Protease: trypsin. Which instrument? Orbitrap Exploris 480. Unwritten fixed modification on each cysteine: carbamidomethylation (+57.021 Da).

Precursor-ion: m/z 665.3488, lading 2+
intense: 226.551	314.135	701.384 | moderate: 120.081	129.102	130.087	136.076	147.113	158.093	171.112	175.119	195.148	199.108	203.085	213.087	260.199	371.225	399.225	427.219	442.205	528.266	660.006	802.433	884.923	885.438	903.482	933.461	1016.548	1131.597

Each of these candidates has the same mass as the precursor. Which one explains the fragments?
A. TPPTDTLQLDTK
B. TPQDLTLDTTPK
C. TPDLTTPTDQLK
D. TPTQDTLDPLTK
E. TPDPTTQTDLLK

C.

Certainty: confident, 99%
Peak labels:
- 701.384: y_6
- 314.135: b_3
- 903.482: y_8
- 213.087: internal PD
- 129.102: y_1-H2O
- 802.433: y_7
- 1131.597: y_10
- 199.108: b_2
- 171.112: a_2
- 147.113: y_1
- 130.087: y_1-NH3
- 427.219: b_4
- 399.225: a_4
- 260.199: y_2
- 528.266: b_5
- 371.225: y_3-NH3